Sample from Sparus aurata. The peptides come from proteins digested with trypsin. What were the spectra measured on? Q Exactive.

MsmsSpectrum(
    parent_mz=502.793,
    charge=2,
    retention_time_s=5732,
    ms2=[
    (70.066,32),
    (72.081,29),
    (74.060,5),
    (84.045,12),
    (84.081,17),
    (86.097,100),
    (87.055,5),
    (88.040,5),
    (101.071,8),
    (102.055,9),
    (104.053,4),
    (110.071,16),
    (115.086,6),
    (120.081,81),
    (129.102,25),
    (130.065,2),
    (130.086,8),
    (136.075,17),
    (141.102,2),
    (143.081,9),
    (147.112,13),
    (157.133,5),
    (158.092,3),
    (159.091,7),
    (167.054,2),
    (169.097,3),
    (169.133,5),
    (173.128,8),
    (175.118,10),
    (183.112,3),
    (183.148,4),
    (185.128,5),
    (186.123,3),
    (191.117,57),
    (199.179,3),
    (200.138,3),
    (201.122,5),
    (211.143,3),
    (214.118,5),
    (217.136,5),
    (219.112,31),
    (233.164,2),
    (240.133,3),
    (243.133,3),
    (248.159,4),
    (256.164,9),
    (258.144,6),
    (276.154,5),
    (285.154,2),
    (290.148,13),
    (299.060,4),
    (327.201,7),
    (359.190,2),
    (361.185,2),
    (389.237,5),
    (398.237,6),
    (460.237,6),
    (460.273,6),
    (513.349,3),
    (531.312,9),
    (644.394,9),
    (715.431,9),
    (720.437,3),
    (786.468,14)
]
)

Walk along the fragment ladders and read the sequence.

The precursor at m/z 502.793 with charge 2+ has a neutral mass of 1003.571 Da.

y ladder from the C-terminus, baseline water + proton = 19.018:
y1 147.112: +128.094 = K
y2 276.154: +129.042 = E
y3 389.237: +113.083 = L/I
y4 460.273: +71.036 = A
y5 531.312: +71.039 = A
y6 644.394: +113.082 = L/I
y7 715.431: +71.037 = A
y8 786.468: +71.037 = A
From the last y ion up to MH+: 218.11 = a gap that could be A + F

b series, read from the N-terminus, starting from a proton (1.007):
b2 219.112: +218.105 = a gap that could be A + F
b3 290.148: +71.036 = A
b4 361.185: +71.037 = A

Putting the steps together: {218.105}AALAALEK. This is not a full sequence. Leu and Ile weigh the same, so both are written L.

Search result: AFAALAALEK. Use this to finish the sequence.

Gap 218.105 -> AF (218.106)
Calculated mass 1003.570 Da; observed 1003.571 Da.

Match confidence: 99%
Peak identities:
84.05  imm(E-H2O)
84.08  imm(K-NH3)
86.10  imm(L/I)
102.06  imm(E)
115.09  internal AA-CO
120.08  imm(F)
129.10  y1-H2O
130.09  y1-NH3
143.08  internal AA
147.11  y1
157.13  internal AL-CO
185.13  internal AL
191.12  a2
219.11  b2
243.13  internal LE
256.16  internal AAL
258.14  y2-H2O
276.15  y2
290.15  b3
327.20  internal AALA
361.19  b4
389.24  y3
460.27  y4
531.31  y5
644.39  y6
715.43  y7
786.47  y8